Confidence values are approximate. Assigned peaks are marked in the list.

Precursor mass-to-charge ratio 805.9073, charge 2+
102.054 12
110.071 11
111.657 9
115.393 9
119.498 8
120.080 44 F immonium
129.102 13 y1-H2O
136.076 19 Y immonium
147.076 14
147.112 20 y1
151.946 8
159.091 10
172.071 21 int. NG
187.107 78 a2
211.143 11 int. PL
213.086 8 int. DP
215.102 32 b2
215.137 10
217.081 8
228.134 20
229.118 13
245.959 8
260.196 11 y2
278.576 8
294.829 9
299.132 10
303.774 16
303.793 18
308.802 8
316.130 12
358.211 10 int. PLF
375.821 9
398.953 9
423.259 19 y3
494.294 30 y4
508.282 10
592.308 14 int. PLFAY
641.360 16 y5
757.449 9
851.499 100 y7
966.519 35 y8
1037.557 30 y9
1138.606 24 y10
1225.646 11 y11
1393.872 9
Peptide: DVNGSTADPLFAYLK, probability 0.99
Modified residues: none; Formula: C73H111N17O24; Monoisotopic mass: 1609.7988 Da; Share of listed intensity explained: 67%; Backbone bonds with an ion: 11 of 14; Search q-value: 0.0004; From protein: Glutathione peroxidase (LOC116294569, A0A6P8HZM0); Protein positions: 131-145; Precursor neutral mass: 1609.800 Da; Specificity: one end was not made by the enzyme; Residues whose order the peaks leave open: D1-V2, N3-G4, P9-L10

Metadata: Organism of origin: Actinia fragacea. Proteins were digested with trypsin. Mass spectrometer: Q Exactive HF. Fragmentation method: HCD.